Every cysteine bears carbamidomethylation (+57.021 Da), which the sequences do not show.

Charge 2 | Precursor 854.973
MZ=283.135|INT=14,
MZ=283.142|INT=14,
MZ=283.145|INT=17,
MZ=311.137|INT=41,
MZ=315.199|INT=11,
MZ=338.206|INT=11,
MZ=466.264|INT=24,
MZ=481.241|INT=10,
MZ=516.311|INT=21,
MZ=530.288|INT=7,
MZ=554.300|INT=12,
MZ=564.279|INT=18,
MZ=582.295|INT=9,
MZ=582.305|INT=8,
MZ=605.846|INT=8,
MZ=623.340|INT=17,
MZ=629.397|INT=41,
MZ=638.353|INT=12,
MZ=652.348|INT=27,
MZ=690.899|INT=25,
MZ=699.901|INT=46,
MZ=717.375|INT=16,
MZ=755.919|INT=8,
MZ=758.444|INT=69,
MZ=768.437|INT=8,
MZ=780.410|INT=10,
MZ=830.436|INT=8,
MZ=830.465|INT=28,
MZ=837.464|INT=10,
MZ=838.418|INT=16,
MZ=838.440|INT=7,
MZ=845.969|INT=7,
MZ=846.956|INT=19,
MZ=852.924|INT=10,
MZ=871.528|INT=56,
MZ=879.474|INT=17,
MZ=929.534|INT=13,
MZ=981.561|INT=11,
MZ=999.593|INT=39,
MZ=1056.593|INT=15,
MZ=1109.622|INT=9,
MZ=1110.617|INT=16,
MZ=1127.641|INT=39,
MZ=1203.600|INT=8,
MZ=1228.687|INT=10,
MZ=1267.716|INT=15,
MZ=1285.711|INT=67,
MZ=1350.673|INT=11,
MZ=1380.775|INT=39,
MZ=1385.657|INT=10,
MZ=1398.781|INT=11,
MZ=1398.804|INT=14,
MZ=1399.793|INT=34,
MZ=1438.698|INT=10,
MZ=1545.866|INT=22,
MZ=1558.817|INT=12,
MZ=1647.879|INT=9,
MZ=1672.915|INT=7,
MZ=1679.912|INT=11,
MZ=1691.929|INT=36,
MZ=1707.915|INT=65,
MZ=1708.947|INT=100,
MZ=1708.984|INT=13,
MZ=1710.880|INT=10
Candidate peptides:
1) YFLGTQQLELDLLR - 0.99
Mods: none; Molecular formula: C79H125N19O23; Monoisotopic mass: 1707.9196 Da; Intensity explained: 51%; Cleavages seen: 10 of 13; Neutral mass: 1707.931 Da
Ion assignments:
y6: 758.444
y11: 1285.711
y7: 871.528
y12^2: 699.901
b2: 311.137
y5: 629.397
y8: 999.593
y12-18: 1380.775
y9: 1127.641
y12-18^2: 690.899
y13: 1545.866
y4: 516.311
b5-18: 564.279
a2: 283.145
b7: 838.418
y9-17: 1110.617
y11-18: 1267.716
y12: 1398.804
a5: 554.300
y8-18: 981.561
y10: 1228.687
b4: 481.241
y9-18: 1109.622
b5: 582.295
y10-18^2: 605.846
precursor-18^2: 845.969

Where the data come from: Source organism: Chryseobacterium nematophagum. Sample conditions: material: culture supernatant (secreted proteins); time: overnight culture; extract: TCA precipitation. enzyme=trypsin. Analysis was carried out on timsTOF HT.